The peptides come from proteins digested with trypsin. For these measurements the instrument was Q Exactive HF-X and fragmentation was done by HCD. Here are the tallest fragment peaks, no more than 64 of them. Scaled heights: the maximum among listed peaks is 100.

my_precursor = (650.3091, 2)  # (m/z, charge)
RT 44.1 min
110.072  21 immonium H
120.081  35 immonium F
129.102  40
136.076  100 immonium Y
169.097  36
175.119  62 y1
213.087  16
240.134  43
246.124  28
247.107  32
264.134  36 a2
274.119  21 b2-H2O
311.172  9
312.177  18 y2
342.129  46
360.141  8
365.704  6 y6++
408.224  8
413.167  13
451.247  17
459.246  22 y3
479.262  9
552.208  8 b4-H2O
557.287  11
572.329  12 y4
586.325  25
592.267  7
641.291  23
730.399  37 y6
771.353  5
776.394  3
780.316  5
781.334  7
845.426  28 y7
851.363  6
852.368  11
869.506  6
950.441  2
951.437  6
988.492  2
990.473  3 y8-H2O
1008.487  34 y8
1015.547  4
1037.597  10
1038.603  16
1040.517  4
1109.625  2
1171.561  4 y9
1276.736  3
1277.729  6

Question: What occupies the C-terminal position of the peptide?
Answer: R = arginine.

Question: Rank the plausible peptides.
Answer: QYYDGTIFHR
Chance of being right: 0.99

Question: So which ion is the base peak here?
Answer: Ion immonium Y is the peak at m/z 136.076: the immonium ion of tyrosine.

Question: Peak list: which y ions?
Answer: y1, y2, y3, y4, y6, y7, y8 and y9.

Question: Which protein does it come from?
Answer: RING-type E3 ubiquitin-protein ligase PPIL2 (Ppil2, Q9D787), residues 314 to 323.

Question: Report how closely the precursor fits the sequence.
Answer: By calculation the m/z is 650.3095, which means an error of -0.6 ppm.